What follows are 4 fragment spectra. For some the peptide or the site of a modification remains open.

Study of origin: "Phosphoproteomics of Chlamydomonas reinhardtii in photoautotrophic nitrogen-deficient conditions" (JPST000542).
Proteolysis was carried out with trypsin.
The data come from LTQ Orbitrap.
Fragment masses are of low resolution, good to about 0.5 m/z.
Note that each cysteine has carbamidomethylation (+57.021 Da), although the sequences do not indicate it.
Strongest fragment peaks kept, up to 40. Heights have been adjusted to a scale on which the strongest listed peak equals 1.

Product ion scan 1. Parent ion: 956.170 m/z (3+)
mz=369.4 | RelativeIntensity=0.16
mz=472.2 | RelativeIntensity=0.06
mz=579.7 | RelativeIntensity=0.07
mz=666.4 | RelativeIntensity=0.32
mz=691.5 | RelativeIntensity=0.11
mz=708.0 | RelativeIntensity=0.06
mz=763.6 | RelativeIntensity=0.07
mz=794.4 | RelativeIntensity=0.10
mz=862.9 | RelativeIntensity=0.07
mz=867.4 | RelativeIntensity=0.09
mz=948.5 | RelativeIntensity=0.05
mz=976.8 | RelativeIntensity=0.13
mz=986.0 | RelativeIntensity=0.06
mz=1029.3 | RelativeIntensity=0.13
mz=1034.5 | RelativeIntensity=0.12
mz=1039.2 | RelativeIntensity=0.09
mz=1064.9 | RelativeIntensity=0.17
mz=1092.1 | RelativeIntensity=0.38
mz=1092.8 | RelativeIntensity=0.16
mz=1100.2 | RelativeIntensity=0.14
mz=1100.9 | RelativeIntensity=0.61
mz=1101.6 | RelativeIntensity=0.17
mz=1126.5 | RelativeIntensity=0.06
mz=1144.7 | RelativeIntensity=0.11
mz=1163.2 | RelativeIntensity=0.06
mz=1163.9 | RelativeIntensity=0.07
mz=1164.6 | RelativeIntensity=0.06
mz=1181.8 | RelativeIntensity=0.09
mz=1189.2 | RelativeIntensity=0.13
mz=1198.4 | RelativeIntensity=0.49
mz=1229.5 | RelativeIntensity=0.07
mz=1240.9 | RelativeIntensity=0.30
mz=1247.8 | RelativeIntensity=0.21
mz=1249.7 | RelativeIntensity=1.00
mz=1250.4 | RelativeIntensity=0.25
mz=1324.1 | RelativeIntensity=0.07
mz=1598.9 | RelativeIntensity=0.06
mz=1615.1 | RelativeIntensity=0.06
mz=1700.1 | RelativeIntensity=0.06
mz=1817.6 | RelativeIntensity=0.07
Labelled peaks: 369.4 y3; 472.2 b5; 666.4 y6; 1029.3 y20^2; 1064.9 y21^2; 1092.1 b23-18^2; 1100.2 y22^2; 1100.9 b23^2 or y23-98^2; 1144.7 b24^2; 1189.2 y24-18^2; 1198.4 y24^2; 1240.9 b26-18^2; 1247.8 y25^2; 1249.7 b26^2; 1598.9 b17
Call: TTAVVPVAAS[Phospho]PGPGLVTATSETLSPLPPR (0.30); or TTAVVPVAASPGPGLVTATS[Phospho]ETLSPLPPR (0.25); or TTAVVPVAASPGPGLVTATSET[Phospho]LSPLPPR (0.15); or TTAVVPVAASPGPGLVTAT[Phospho]SETLSPLPPR (0.10); or anything else (0.20)

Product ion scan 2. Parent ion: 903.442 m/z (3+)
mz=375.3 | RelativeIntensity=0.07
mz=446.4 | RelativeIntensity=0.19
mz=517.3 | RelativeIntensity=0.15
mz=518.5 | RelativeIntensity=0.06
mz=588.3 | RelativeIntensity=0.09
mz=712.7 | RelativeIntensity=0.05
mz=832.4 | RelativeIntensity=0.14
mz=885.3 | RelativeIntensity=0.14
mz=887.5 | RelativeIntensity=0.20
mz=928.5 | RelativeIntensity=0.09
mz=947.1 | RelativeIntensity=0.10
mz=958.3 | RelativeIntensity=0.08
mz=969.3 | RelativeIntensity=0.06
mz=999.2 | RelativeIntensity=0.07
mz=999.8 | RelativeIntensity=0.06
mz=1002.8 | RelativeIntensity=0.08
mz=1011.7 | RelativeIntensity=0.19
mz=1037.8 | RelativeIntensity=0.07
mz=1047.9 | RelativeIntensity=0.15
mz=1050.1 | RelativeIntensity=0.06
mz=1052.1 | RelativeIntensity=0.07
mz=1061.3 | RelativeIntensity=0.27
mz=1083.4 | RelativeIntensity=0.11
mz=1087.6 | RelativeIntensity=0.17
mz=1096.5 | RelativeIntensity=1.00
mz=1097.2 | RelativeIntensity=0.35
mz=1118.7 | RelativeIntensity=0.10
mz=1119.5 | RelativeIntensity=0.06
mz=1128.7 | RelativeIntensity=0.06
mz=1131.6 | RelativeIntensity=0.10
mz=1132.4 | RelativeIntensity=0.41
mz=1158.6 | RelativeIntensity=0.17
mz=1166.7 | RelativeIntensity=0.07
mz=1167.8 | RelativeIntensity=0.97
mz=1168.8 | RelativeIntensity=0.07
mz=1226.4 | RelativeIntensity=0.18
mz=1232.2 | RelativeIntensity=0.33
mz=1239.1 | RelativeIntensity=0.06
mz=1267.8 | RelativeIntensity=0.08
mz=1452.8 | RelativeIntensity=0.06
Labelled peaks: 375.3 y3; 446.4 y4; 517.3 y5; 588.3 y6; 832.4 b17^2; 887.5 y9; 947.1 b20^2; 958.3 y10; 969.3 b10; 1002.8 b21-18^2; 1011.7 b21^2; 1047.9 b23-98^2; 1052.1 b22-18^2; 1061.3 b22^2 or y23-18^2; 1083.4 b24-98^2; 1087.6 b23-18^2; 1096.5 b23^2; 1118.7 b25-98^2; 1128.7 b12-98; 1132.4 b24^2; 1158.6 y12; 1167.8 b25^2; 1226.4 b12; 1232.2 b26^2; 1267.8 b27^2; 1452.8 b16-98
Call: S[Phospho]LTTSGSAALQEPGAVLSAAEVAAAEAR (0.25); or SLTTSGS[Phospho]AALQEPGAVLSAAEVAAAEAR (0.20); or SLTTS[Phospho]GSAALQEPGAVLSAAEVAAAEAR (0.20); or SLTT[Phospho]SGSAALQEPGAVLSAAEVAAAEAR (0.10); or anything else (0.25)

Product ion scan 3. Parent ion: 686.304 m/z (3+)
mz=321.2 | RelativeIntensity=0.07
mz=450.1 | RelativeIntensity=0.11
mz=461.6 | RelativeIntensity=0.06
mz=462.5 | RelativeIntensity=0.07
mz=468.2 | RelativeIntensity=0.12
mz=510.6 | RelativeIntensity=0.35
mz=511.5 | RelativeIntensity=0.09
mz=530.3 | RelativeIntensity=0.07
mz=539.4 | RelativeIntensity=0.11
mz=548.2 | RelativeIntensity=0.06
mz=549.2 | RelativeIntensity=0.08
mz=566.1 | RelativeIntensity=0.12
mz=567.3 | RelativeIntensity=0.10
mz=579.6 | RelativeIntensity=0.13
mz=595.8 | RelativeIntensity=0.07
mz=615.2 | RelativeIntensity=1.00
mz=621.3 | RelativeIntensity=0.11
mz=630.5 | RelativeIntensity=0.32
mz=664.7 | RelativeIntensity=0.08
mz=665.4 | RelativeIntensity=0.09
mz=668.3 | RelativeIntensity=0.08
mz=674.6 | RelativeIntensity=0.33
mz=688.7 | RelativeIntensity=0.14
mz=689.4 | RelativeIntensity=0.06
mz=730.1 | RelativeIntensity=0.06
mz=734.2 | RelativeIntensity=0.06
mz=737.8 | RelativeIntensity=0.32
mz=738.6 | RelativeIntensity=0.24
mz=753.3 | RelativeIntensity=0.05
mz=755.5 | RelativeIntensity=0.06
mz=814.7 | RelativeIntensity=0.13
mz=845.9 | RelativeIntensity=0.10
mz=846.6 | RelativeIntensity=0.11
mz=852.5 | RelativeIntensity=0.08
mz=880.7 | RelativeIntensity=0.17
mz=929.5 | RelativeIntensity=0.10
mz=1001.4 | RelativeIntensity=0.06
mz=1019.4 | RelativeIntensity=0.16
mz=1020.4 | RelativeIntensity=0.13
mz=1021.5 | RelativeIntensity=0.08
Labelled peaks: 321.2 y3; 450.1 y4-18; 468.2 y4; 510.6 y9^2; 539.4 y10-98^2; 549.2 y5-18; 566.1 b5-17; 595.8 y11-98^2; 688.7 y12^2 or y13-98^2; 734.2 y6; 737.8 y13^2; 753.3 y14-98^2; 845.9 y15^2; 880.7 y16-98^2; 929.5 y16^2; 1001.4 y9-18; 1019.4 y9; 1020.4 y9 M+1
Call: QAS[Phospho]SEVSLRPTSS[Phospho]VFSSK (0.25); or QAS[Phospho]SEVSLRPTS[Phospho]SVFSSK (0.15); or QAS[Phospho]SEVSLRPTSSVFSS[Phospho]K (0.15); or QAS[Phospho]SEVSLRPT[Phospho]SSVFSSK (0.10); or anything else (0.35)

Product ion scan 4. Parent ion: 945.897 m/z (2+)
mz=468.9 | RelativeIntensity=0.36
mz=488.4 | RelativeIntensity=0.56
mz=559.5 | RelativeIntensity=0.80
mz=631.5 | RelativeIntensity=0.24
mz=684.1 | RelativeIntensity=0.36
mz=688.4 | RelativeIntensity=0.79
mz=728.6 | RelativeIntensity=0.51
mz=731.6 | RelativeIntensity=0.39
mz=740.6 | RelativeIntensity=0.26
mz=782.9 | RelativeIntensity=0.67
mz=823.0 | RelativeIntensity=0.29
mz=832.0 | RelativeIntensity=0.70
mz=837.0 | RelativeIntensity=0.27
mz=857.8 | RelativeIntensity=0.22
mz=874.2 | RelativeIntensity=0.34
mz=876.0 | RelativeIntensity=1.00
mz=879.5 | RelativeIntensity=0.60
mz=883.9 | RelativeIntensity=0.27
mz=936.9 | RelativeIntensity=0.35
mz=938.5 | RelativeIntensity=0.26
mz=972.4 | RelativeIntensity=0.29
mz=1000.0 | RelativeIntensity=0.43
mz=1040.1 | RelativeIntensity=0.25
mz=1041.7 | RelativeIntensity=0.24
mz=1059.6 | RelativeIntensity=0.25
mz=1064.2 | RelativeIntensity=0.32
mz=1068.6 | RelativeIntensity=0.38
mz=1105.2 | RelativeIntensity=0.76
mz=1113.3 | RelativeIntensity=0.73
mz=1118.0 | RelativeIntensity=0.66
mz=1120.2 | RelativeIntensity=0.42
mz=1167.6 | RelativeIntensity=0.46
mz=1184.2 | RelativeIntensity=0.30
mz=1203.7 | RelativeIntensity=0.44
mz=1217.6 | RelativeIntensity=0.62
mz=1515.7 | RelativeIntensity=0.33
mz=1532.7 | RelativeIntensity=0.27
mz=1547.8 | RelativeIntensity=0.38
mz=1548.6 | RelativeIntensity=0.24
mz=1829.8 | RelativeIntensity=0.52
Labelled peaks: 488.4 y4; 559.5 y5; 688.4 y6; 782.9 y14-98^2; 823.0 y14-18^2; 832.0 y14^2 or b7; 936.9 p-18^2; 1041.7 y9-18; 1059.6 y9; 1203.7 b10; 1532.7 b13; 1547.8 b14-98; 1548.6 b14-98 M+1
Call: DLSAM[Oxidation]S[Phospho]MEELEAELAR (0.40); or DLS[Phospho]AMSM[Oxidation]EELEAELAR (0.25); or DLS[Phospho]AM[Oxidation]SMEELEAELAR (0.25)